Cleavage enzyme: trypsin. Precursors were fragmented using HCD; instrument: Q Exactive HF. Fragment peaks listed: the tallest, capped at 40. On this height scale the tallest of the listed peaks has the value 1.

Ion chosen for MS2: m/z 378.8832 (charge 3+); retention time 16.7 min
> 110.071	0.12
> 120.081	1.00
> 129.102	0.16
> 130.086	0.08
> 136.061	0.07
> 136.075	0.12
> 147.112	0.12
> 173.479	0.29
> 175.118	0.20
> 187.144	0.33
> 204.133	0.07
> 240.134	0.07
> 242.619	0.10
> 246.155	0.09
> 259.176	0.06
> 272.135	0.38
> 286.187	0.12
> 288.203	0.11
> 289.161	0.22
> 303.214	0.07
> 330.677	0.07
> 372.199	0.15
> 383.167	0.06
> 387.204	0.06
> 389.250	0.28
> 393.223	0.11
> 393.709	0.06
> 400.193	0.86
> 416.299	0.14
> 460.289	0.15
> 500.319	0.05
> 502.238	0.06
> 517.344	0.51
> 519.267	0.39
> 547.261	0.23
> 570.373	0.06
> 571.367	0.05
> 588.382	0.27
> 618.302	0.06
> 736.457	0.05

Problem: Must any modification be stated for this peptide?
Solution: No, none to report.

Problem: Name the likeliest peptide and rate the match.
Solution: RDQFATLRK
Est. probability: 0.99

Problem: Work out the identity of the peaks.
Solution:
147.112: y1 +K
303.214: y2 +R
416.299: y3 +L
517.344: y4 +T
259.176: y4^2
588.382: y5 +A
272.135: b2 +RD
400.193: b3 +Q
547.261: b4 +F
618.302: b5 +A
129.102: y1-H2O
130.086: y1-NH3
286.187: y2-NH3
500.319: y4-NH3
570.373: y5-H2O
383.167: b3-NH3
372.199: a3
519.267: a4
120.081: imm F

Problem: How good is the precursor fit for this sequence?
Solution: Calc. m/z 378.8841, error -2.4 ppm.

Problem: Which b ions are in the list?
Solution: b2, b3, b4 and b5.

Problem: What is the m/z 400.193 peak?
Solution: Ion b3 is the peak at m/z 400.193: the first 3 residues (RDQ), charge 1+.